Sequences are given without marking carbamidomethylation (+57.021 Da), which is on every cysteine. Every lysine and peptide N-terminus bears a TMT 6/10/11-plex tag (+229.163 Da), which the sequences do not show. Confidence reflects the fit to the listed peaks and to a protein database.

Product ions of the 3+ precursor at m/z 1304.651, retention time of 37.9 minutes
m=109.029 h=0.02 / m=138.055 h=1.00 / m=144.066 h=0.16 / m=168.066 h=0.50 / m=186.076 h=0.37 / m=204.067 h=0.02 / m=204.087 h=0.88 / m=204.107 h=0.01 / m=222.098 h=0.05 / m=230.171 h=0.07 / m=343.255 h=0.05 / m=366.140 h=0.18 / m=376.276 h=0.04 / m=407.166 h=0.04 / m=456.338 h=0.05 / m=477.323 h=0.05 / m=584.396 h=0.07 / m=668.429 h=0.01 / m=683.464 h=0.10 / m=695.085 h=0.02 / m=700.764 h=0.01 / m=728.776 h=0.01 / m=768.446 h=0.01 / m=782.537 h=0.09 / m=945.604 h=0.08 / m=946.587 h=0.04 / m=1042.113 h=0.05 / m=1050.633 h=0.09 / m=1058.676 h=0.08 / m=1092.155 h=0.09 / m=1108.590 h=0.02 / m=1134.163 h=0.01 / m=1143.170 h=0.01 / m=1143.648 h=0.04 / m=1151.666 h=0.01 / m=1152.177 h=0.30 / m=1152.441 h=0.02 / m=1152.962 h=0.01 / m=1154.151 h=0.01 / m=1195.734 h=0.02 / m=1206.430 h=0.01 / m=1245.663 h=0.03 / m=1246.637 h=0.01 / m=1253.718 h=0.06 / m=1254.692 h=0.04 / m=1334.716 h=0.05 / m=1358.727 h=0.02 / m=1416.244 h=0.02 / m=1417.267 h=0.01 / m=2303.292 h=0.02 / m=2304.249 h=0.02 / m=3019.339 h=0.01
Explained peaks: 376.276: y(1), 477.323: y(2), 343.255: b(1), 456.338: b(2), 584.396: b(3), 683.464: b(4), 782.537: b(5), 945.604: b(6), 1058.676: b(7), 1195.734: b(8), 138.055: HexNAc fragment, 144.066: HexNAc fragment, 168.066: HexNAc-2H2O, 186.076: HexNAc-H2O, 204.087: HexNAc, 366.140: HexHexNAc, 700.764: Y0 3+, 768.446: Y1 3+, 1050.633: Y0 2+, 1152.177: Y1 2+, 1253.718: Y2 2+, 1334.716: Y3 2+, 230.171: tag ion
Sequences that fit:
- LLQVVYLHSNNITK, glycosylated (about 1810 Da of glycan, composition uncertain), taking the precursor as the M+2 isotope peak: 90%
Measured neutral mass: 3910.931 Da

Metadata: The origin of the sample is Homo sapiens. Experimental condition: run type: fraction series; material: synovial tissue; mixed groups: rheumatoid arthritis pools and osteoarthritis pools; extract: high pH reversed-phase peptide fraction. Cleavage enzyme: trypsin. The spectra come from Q Exactive, and fragmentation was by HCD.